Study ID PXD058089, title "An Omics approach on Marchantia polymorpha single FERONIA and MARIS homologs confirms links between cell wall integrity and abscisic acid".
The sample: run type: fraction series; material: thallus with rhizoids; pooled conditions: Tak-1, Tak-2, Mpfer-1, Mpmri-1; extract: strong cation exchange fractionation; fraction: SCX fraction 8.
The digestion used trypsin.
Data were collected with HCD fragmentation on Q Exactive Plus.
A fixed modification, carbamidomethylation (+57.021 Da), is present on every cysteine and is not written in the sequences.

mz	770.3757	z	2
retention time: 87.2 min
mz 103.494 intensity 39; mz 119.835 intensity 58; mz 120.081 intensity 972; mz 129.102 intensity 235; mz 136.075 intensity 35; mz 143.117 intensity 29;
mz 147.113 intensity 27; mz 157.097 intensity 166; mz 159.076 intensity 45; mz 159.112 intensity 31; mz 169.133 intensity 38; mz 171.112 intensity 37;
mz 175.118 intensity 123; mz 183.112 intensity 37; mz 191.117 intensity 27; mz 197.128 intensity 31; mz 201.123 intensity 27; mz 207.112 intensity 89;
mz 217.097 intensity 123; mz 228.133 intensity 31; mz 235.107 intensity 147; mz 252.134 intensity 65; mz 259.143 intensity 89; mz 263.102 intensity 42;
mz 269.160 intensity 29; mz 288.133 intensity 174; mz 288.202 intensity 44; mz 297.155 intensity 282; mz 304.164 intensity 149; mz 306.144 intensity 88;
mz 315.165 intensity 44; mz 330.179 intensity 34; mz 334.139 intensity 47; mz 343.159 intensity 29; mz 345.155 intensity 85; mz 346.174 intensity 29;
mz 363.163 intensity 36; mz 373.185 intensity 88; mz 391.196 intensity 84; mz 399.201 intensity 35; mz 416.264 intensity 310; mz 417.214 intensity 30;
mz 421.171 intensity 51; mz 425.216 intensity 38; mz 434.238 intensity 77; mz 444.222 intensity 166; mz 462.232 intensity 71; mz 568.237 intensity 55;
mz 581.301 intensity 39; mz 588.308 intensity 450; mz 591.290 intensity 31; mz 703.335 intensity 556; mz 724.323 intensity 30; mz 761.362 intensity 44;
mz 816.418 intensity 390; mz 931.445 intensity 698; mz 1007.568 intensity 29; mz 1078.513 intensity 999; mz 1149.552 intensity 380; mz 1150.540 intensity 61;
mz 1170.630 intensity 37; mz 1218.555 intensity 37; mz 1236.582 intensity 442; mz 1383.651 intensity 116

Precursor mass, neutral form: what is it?
1538.737 Da = 2 × (m/z − 1.00728).

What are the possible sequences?
GVFSAFDIDGDGALR (0.99)

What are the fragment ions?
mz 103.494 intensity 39 [n/a]; mz 119.835 intensity 58 [n/a]; mz 120.081 intensity 972 [imm(F)]; mz 129.102 intensity 235 [a(2)]; mz 136.075 intensity 35 [n/a]; mz 143.117 intensity 29 [n/a];
mz 147.113 intensity 27 [n/a]; mz 157.097 intensity 166 [b(2)]; mz 159.076 intensity 45 [int. SA]; mz 159.112 intensity 31 [n/a]; mz 169.133 intensity 38 [n/a]; mz 171.112 intensity 37 [n/a];
mz 175.118 intensity 123 [y(1)]; mz 183.112 intensity 37 [n/a]; mz 191.117 intensity 27 [n/a]; mz 197.128 intensity 31 [n/a]; mz 201.123 intensity 27 [n/a]; mz 207.112 intensity 89 [int. FS-CO];
mz 217.097 intensity 123 [int. FS-H2O]; mz 228.133 intensity 31 [n/a]; mz 235.107 intensity 147 [int. FS]; mz 252.134 intensity 65 [n/a]; mz 259.143 intensity 89 [n/a]; mz 263.102 intensity 42 [int. FD];
mz 269.160 intensity 29 [n/a]; mz 288.133 intensity 174 [int. FSA-H2O]; mz 288.202 intensity 44 [y(2)]; mz 297.155 intensity 282 [n/a]; mz 304.164 intensity 149 [b(3)]; mz 306.144 intensity 88 [int. FSA];
mz 315.165 intensity 44 [n/a]; mz 330.179 intensity 34 [n/a]; mz 334.139 intensity 47 [int. AFD]; mz 343.159 intensity 29 [n/a]; mz 345.155 intensity 85 [n/a]; mz 346.174 intensity 29 [n/a];
mz 363.163 intensity 36 [n/a]; mz 373.185 intensity 88 [b(4)-H2O]; mz 391.196 intensity 84 [b(4)]; mz 399.201 intensity 35 [n/a]; mz 416.264 intensity 310 [y(4)]; mz 417.214 intensity 30 [n/a];
mz 421.171 intensity 51 [int. SAFD]; mz 425.216 intensity 38 [n/a]; mz 434.238 intensity 77 [a(5)]; mz 444.222 intensity 166 [b(5)-H2O]; mz 462.232 intensity 71 [b(5)]; mz 568.237 intensity 55 [n/a];
mz 581.301 intensity 39 [n/a]; mz 588.308 intensity 450 [y(6)]; mz 591.290 intensity 31 [b(6)-H2O]; mz 703.335 intensity 556 [y(7)]; mz 724.323 intensity 30 [b(7)]; mz 761.362 intensity 44 [p-H2O 2+];
mz 816.418 intensity 390 [y(8)]; mz 931.445 intensity 698 [y(9)]; mz 1007.568 intensity 29 [n/a]; mz 1078.513 intensity 999 [y(10)]; mz 1149.552 intensity 380 [y(11)]; mz 1150.540 intensity 61 [n/a];
mz 1170.630 intensity 37 [n/a]; mz 1218.555 intensity 37 [n/a]; mz 1236.582 intensity 442 [y(12)]; mz 1383.651 intensity 116 [y(13)]

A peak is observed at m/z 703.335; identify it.
What appears at m/z 703.335 is y(7), namely the last 7 residues (DGDGALR), charge 1+.

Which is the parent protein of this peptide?
Mitochondrial Rho GTPase (AXG93_4530s1130, A0A176VVL6), residues 314 to 328.

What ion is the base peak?
Peak at m/z 1078.513, assigned y(10): the last 10 residues (FDIDGDGALR), charge 1+.

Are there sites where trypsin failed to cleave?
Missed cleavages: none.